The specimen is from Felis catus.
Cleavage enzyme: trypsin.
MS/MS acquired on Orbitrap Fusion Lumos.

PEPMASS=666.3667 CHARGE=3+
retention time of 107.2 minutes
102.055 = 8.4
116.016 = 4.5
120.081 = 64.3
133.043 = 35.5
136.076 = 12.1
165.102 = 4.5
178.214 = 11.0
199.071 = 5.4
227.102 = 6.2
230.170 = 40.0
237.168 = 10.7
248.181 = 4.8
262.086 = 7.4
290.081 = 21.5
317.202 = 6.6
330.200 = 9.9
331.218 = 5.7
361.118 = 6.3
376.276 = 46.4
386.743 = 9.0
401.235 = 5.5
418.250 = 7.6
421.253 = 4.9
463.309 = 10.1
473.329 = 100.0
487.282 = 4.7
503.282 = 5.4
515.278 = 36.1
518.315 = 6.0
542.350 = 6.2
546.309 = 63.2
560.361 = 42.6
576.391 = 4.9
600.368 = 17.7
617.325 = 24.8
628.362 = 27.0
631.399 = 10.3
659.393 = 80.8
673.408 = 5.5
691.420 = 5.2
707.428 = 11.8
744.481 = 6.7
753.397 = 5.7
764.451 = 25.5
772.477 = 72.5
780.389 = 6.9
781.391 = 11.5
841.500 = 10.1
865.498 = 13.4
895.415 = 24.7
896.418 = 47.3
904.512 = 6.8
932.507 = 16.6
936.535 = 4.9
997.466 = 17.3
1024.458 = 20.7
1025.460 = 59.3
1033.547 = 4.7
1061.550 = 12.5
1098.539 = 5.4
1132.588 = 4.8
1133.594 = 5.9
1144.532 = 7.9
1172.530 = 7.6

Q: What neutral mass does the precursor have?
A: Result 1996.078 Da; calc: (m/z − 1.00728) × 3.

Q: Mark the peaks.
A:
120.081  Imm-F
133.043  Imm-C(cam)
230.170  cleaved tag
237.168  y2^2+
262.086  int. C[Carbamidomethyl]Q[Deamidated]-28
290.081  int. C[Carbamidomethyl]Q[Deamidated]
331.218  b1
361.118  int. C[Carbamidomethyl]Q[Deamidated]A
376.276  y1
418.250  b2
473.329  y2
518.315  a3
542.350  y3-18
546.309  b3
560.361  y3
631.399  a4
659.393  b4
707.428  y4
744.481  a5
764.451  y5
772.477  b5
865.498  y6
904.512  a6
932.507  b6
936.535  y7
1061.550  b7
1132.588  b8
1133.594  b8 isotope

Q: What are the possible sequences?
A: [TMT6plex]-TSQLLC[Carbamidomethyl]Q[Deamidated]ATGFSPK[TMT6plex] [99%]

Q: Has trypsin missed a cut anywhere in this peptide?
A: Missed cleavages: none.

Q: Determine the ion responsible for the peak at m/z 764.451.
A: m/z 764.451 is labelled y5, which refers to the last 5 residues (GFSPK), charge 1+.

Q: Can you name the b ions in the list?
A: b1, b2, b3, b4, b5, b6, b7 and b8.